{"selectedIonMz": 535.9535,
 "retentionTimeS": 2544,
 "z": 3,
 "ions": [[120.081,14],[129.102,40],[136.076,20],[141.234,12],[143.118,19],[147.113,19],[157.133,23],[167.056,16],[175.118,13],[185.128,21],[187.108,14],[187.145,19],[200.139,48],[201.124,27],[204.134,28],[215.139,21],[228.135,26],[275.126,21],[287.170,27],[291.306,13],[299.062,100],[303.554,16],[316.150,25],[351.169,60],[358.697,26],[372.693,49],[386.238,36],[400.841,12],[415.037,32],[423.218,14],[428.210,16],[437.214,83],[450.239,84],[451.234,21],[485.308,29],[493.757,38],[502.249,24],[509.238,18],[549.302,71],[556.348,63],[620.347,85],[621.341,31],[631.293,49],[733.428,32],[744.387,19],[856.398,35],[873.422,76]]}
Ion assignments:
y1	147.113
y2	204.134
y3	351.169
y4	450.239
y5	549.302
y6	620.347
y7	733.428
b2	228.135
b4	502.249
b5	631.293
b5^2+	316.150
b6	744.387
b6^2+	372.693
b7	873.422
b7^2+	437.214
b8^2+	493.757
y1-18	129.102
y2-17	187.108
y3-64	287.170
y4-64	386.238
y5-64	485.308
y6-64	556.348
b7-17	856.398
b7-18^2+	428.210
a2	200.139
internal LA-28	157.133
internal LA	185.128
internal HH	275.126
internal HELE	509.238
Proposed peptide: NLHHELELAVVM[+15.9949]GK, 99%
Modifications: oxidation on M12; Monoisotopic mass: 1604.8345 Da; Error: +2.6 ppm; Intensity explained: 73%; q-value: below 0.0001; Source protein: Oxaloacetate tautomerase FAHD1, mitochondrial (FAHD1, Q2HJ98)

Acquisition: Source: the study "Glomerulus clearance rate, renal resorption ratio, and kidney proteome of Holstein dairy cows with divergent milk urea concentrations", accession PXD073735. Sampled organism(s): Bos taurus. Experimental condition: strain: German Holstein; material: kidney cortex and medulla; medium: total mixed ration, 15% crude protein. The digesting enzyme was trypsin. MS/MS acquired on Q Exactive HF.